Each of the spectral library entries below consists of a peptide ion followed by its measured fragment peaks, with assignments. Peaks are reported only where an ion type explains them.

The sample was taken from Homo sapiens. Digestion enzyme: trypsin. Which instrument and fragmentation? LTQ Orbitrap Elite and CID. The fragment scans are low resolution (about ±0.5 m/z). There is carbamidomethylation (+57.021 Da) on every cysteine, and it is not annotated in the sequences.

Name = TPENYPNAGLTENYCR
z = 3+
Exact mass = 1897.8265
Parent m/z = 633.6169
Peak;M/Z;Rel. Int.;Annotation
1;842.39;10000;y6+
2;729.32;8740;y12++
3;579.80;8517;b11++
4;741.35;8391;y5+
5;944.55;6505;b9+
6;816.50;5245;b7+
7;605.31;4357;b5+
8;783.16;3062;b14++
9;1057.54;2533;b10+
10;612.32;2062;y4+
11;945.49;1880;b9+ isotope
ID confidence: 0.99

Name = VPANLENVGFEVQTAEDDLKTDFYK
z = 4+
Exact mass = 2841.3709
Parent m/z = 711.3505
Peak;M/Z;Rel. Int.;Annotation
1;787.53;10000;y13++
2;837.47;9561;b8+
3;901.91;4551;y15++
4;1170.65;3660;b11+
5;650.58;3181;y16+++
6;778.87;3079;y13-H2O++ or y13-NH3++
7;723.70;2742;y12++
8;894.50;2502;b9+
9;1171.71;2169;b11+ isotope
10;1003.76;2161;y17++
11;673.20;2152;y5+
12;877.47;1719;b9-NH3+
13;637.59;1637;y10++
14;820.46;1508;b8-NH3+
15;895.59;1383;b9+ isotope
16;776.60;1298;b15-H2O++
17;1041.72;1271;b10+
18;1153.58;1159;b11-NH3+
19;738.49;1041;b7+
20;558.39;1011;y14+++
21;669.63;816;y17+++
22;495.33;814;b5+
23;1269.70;593;b12+
24;721.41;567;b7-NH3+
ID confidence: 0.99